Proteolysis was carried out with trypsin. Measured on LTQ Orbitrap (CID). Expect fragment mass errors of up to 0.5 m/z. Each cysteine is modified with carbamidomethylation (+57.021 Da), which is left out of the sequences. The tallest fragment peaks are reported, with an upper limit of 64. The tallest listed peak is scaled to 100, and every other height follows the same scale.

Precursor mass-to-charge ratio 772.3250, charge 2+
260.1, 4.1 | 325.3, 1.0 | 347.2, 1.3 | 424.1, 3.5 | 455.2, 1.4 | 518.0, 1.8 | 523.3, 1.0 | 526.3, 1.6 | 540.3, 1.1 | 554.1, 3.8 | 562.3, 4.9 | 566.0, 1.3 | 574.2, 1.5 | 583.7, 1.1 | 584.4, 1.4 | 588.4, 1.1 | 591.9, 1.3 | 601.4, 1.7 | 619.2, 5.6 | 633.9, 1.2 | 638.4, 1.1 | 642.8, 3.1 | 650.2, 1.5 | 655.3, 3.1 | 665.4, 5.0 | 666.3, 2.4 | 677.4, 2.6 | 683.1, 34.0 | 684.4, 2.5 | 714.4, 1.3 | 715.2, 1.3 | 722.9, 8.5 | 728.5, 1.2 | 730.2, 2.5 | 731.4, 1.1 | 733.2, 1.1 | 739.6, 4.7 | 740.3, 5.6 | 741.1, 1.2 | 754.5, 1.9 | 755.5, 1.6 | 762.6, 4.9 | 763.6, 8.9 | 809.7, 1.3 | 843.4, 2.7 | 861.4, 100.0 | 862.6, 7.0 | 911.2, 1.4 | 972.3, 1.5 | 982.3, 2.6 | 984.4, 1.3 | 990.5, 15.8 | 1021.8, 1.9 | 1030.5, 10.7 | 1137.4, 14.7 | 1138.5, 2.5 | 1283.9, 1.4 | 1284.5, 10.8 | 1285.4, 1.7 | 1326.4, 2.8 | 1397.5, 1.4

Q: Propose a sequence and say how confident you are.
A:
1. VCM(ox)FEPSDSQEAK	high

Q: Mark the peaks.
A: y8 861.4, b5 683.1, y9 990.5, y10 1137.4, y11 1284.5, p-H2O(2+) 763.6, y12(2+) 722.9, b5-H2O 665.4, y5 562.3, b2 260.1, b4 554.1, a5 655.3, y11(2+) 642.8, b11 1326.4, y8-H2O 843.4, y6 677.4, b8 982.3, y10 isotope 1138.5, b5-H2O isotope 666.3, y11 isotope 1285.4, b12 1397.5